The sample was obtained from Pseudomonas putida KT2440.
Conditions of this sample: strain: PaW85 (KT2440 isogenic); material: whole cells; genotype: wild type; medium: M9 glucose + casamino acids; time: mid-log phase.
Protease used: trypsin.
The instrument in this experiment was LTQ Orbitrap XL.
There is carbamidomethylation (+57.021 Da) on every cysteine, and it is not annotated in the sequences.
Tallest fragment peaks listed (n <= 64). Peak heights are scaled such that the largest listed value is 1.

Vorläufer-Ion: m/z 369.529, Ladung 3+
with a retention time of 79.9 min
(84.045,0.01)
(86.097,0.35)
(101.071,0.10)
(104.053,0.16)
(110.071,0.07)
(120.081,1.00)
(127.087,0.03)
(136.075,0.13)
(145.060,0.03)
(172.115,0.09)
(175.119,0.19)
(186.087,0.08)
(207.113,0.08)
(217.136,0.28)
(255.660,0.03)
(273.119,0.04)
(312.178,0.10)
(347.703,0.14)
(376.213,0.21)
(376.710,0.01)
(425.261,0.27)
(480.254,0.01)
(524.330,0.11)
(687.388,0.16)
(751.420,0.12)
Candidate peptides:
1. FSGQYVLHR (very strong, 99%)
Formula: C51H75N15O13; Calculated mass: 1105.5669 Da; Share of listed intensity explained: 72%; Bond coverage: 6 of 8; Neutral mass: 1105.565 Da; Order not shown by the fragments: S2-Q4
Annotated peaks: 84.045: immonium Q-NH3 | 86.097: immonium L/I | 101.071: immonium Q | 110.071: immonium H | 120.081: immonium F | 136.075: immonium Y | 145.060: int SG | 175.119: y1 | 186.087: int GQ | 207.113: a2 | 273.119: int SGQ | 312.178: y2 | 425.261: y3 | 480.254: y8²⁺ | 524.330: y4 | 687.388: y5